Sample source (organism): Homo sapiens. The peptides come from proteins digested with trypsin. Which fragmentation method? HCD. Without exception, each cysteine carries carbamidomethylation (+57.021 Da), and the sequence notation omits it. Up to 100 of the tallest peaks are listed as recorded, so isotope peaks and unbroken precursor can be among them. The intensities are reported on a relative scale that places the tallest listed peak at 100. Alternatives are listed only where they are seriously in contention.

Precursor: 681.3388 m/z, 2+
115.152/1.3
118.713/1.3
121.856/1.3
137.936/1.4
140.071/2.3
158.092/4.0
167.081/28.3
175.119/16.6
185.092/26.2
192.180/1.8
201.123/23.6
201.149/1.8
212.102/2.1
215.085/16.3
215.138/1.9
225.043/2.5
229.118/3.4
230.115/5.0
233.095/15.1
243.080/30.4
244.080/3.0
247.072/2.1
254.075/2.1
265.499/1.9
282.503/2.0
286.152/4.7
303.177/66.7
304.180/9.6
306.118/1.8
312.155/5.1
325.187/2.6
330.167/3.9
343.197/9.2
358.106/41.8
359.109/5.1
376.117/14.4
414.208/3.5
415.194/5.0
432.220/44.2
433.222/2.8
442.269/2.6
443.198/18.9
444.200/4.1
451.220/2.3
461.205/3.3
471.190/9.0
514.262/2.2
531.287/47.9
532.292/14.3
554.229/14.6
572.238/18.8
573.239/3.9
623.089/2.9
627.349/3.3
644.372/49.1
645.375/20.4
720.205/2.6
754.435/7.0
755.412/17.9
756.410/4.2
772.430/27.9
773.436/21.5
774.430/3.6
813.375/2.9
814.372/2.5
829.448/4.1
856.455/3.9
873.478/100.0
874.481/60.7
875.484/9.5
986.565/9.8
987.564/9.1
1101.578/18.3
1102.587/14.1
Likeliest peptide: EMDITQLVQ(+0.98)QR
Reliability: highly likely, 95%
Modified residues: deamidation on Q9
Molecular formula: C56H96N16O21S
Monoisotopic mass: 1360.6657 Da
Matched intensity: 78%
Cleavages seen: 8 of 10
From protein: Bone morphogenetic protein 15 (BMP15, O95972)
Location: 183-193
Measured neutral mass: 1360.663 Da
Fragment annotation:
158.092  y1-NH3
175.119  y1
201.123  internal-DI-CO
212.102  internal-TQ-H2O
215.138  internal-IT
229.118  internal-DI
230.115  internal-TQ
233.095  a2
243.080  b2-H2O
247.072  internal-MD
286.152  y2-NH3
303.177  y2
304.180  y2 M+1
312.155  internal-DIT-H2O
325.187  internal-ITQ-H2O
330.167  internal-DIT
343.197  internal-ITQ
358.106  b3-H2O
359.109  b3-H2O M+1
376.117  b3
414.208  y3-H2O
415.194  y3-NH3
432.220  y3
433.222  y3 M+1
442.269  internal-TQLV
461.205  internal-MDIT
471.190  b4-H2O
514.262  y4-NH3
531.287  y4
532.292  y4 M+1
572.238  b5-H2O
573.239  b5-H2O M+1
627.349  y5-NH3
644.372  y5
645.375  y5 M+1
772.430  y6
773.436  y6 M+1
813.375  b7-H2O
814.372  b7-H2O M+1
856.455  y7-NH3
873.478  y7
874.481  y7 M+1
875.484  y7 M+2
986.565  y8
987.564  y8 M+1